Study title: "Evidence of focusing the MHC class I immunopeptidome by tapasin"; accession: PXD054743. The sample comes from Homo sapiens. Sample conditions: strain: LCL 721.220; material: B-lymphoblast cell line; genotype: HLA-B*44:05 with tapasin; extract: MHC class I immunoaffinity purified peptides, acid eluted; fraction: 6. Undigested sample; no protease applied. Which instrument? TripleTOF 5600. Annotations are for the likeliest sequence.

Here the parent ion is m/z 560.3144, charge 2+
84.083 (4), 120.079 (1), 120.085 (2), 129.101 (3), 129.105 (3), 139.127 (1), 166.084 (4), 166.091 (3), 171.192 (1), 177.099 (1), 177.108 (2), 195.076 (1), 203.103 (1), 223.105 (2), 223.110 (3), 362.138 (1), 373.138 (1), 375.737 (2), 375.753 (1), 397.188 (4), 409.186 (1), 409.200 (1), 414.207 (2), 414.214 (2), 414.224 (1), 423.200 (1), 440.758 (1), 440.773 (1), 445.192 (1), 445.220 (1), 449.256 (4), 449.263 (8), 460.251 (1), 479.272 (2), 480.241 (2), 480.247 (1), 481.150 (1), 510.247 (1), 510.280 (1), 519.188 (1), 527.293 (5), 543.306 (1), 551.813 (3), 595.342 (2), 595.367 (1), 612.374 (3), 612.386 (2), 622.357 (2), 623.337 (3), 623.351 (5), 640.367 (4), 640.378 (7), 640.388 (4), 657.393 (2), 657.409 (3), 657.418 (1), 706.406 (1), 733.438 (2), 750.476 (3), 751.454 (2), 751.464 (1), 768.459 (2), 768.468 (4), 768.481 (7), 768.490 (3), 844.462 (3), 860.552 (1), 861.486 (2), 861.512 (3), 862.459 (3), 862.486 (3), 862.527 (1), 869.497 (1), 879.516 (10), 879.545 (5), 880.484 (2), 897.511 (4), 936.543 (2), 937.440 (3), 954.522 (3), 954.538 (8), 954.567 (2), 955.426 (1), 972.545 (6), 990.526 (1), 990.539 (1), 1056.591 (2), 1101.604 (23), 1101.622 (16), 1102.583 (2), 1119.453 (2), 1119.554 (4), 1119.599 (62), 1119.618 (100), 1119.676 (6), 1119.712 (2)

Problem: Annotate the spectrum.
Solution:
* 120.08 = Imm-F
* 166.08 = y1
* 223.11 = y2
* 375.74 = b6-H2O++
* 397.19 = b3-NH3
* 414.21 = b3
* 449.26 = b7++
* 480.25 = y4
* 527.29 = b4
* 612.39 = a5
* 622.36 = b5-H2O
* 623.35 = b5-NH3
* 640.38 = b5
* 706.41 = y6
* 750.48 = b6-H2O
* 751.45 = b6-NH3
* 768.47 = b6
* 862.53 = y7
* 879.52 = b7-H2O
* 880.48 = b7-NH3
* 897.51 = b7
* 936.54 = b8-H2O
* 954.54 = b8
* 1119.62 = parent

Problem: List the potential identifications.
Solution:
1. QERLLKEGF: very strong, 99%

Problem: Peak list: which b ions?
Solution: b3, b4, b5, b6, b7 and b8.

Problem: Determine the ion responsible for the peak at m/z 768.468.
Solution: Ion b6 is the peak at m/z 768.468: the first 6 residues (QERLLK), charge 1+.

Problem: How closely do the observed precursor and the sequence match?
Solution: The expected m/z is 560.3115, making the error +5.2 ppm.

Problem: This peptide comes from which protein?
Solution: Guanylate-binding protein 2 (GBP2, P32456), residues 555 to 563.